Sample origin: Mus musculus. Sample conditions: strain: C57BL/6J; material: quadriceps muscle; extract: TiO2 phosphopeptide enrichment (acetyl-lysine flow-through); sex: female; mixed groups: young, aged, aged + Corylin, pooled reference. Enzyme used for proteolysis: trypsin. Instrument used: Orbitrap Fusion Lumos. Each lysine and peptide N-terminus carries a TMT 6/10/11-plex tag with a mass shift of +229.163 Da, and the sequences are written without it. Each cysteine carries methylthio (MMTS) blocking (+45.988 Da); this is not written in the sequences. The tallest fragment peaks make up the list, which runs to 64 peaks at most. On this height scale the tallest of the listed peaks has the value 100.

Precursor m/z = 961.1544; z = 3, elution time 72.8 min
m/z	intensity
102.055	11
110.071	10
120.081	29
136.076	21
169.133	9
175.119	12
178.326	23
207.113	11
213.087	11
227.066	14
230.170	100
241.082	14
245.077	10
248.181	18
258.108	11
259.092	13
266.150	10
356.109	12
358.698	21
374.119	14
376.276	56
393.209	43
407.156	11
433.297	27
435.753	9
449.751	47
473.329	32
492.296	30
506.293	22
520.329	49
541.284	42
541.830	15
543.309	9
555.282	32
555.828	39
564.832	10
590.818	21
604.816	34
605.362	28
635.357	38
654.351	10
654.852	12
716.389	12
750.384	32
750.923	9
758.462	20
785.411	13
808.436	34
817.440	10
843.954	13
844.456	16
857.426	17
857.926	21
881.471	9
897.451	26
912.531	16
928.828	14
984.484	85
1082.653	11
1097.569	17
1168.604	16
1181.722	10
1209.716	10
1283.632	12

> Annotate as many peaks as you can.
cleaved tag: 230.17
y7+: 984.48
y1+: 376.28
y3+: 520.33
b6-H3PO4++: 449.75
b5-H3PO4++: 393.21
b8-H3PO4++: 555.83
y4+: 635.36
b12-H3PO4++: 808.44
b8++: 604.82
b7++: 555.28
y5+: 750.38
F immonium: 120.08
b9-H3PO4++: 605.36
y2+: 433.30
y6+: 897.45
b7-H3PO4++: 506.29
Y immonium: 136.08
b4++: 358.70
b12++ isotope: 857.93
b12++: 857.43
y8+: 1097.57
y9+: 1168.60
b13-H3PO4++ isotope: 844.46
b13-H3PO4++: 843.95
b5-H3PO4+: 785.41
b4+: 716.39
y10+: 1283.63
b9++ isotope: 654.85
int YQD: 407.16
b9++: 654.35
b9-H3PO4+: 1209.72
b11-H3PO4++: 750.92

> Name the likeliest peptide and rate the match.
SQRDS[Phospho]LIVVYQDAISFDDSGK [99%]

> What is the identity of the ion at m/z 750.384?
The signal at m/z 750.384 corresponds to y5+, namely the last 5 residues (DDSGK), charge 1+.

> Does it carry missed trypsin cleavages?
Yes: after R3 (1 in all).

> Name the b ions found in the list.
b4, b7, b8, b9 and b12.